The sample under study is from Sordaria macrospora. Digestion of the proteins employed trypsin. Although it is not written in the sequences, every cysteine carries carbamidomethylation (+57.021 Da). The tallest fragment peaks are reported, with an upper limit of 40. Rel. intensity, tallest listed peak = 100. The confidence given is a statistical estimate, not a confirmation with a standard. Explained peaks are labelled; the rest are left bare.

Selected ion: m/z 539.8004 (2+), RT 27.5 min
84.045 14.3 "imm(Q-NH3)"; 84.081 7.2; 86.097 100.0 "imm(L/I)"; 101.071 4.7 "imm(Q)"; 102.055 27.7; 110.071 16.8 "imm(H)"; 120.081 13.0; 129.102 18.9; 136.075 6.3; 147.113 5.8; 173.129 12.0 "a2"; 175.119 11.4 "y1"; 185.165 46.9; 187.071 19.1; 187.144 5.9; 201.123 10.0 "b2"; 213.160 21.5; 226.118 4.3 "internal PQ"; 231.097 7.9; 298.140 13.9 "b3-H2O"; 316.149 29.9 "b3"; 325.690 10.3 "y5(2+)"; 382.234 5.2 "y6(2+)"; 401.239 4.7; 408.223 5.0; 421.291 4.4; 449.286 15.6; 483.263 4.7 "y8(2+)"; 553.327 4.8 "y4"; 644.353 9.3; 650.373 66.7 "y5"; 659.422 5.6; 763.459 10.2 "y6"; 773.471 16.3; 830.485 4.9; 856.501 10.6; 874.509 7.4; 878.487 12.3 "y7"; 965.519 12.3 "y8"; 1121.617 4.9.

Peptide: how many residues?
The peptide has 9 residues.

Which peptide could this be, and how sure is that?
ISDLPQLHR
Chance of being right: 90%

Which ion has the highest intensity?
The signal at m/z 86.097 is annotated imm(L/I): the immonium ion of leucine or isoleucine.

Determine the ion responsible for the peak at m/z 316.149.
It is b3 at m/z 316.149: the first 3 residues (ISD), charge 1+.